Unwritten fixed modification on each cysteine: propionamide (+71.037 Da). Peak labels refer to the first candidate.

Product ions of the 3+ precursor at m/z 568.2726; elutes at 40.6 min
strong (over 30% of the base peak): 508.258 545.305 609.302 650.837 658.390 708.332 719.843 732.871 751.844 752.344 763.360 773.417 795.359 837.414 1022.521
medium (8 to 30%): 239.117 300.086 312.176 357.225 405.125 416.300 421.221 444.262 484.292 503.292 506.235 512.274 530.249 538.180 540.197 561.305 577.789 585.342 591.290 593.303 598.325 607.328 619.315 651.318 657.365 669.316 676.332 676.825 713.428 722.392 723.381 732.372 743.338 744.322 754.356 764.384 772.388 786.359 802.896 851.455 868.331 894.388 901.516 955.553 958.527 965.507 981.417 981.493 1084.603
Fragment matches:
- 421.22: y3
- 508.26: y4
- 609.30: y5
- 722.39: y6
- 837.41: y7
- 965.51: y8
- 1022.52: y9
- 593.30: y10++
- 708.33: y12++
- 751.84: y13++
- 795.36: y14++
- 981.42: b9
- 357.23: y3-CH4SO
- 545.31: y5-CH4SO
- 591.29: y5-H2O
- 658.39: y6-CH4SO
- 773.42: y7-CH4SO
- 901.52: y8-CH4SO
- 958.53: y9-CH4SO
- 561.31: y10-CH4SO++
- 676.33: y12-CH4SO++
- 719.84: y13-CH4SO++
- 743.34: y13-NH3++
- 763.36: y14-CH4SO++
- 786.36: y14-H2O++
- 405.13: internal SSDD
- 752.34: y13++ 13C
Call: LSSDDYGKDLTSVM(+15.99)R, probability 0.99
PTMs: oxidation on M14; Error: +4.7 ppm; Share of listed intensity explained: 61%; Bonds covered: 11 of 14; Protein match: Spectrin beta chain, non-erythrocytic 1 (SPTBN1, Q01082); Organism: Homo sapiens; Cleavage: one end was not made by the enzyme; Stretches of unproven order: V13-R15

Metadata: Material from Homo sapiens was analysed. The sample: material: cerebral cortex; clinical group: Alzheimer disease; extract: sarkosyl-insoluble fraction. Protease: trypsin. Spectra from timsTOF Pro.